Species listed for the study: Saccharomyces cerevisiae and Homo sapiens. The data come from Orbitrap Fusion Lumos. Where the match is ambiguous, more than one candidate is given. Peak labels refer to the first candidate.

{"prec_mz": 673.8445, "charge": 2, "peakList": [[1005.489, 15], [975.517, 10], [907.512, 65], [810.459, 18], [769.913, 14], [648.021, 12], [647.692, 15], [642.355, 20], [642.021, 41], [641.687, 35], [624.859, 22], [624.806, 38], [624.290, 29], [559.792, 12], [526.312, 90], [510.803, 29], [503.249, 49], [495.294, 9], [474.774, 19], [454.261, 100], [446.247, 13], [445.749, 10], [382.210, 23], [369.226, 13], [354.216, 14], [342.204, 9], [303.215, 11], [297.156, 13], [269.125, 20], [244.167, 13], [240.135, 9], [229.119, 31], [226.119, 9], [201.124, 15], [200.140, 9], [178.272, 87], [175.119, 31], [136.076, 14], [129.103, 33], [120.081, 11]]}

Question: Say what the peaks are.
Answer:
175.119 y(1) +R
303.215 y(2) +K
624.290 y(5) +PGS(+79.97)
1005.489 y(9)
503.249 y(9)^2
559.792 y(10)^2 +L
229.119 b(2) +LD
342.204 b(3) +L
526.312 y(5)-98
810.459 y(8)-98
907.512 y(9)-98
454.261 y(9)-98^2
510.803 y(10)-98^2
201.124 a(2)
624.859 prec-98^2
269.125 int(PGN)
382.210 int(LPGN)

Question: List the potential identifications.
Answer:
1. LDLPGNLPGS(+79.97)KR - 99%

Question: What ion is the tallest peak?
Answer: The peak at m/z 454.261 is assigned to y(9)-98^2, which represents the last 9 residues (PGNLPGSKR), charge 2+ after loss of phosphoric acid.

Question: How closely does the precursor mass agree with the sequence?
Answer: The expected m/z is 673.8450, making the error -0.8 ppm.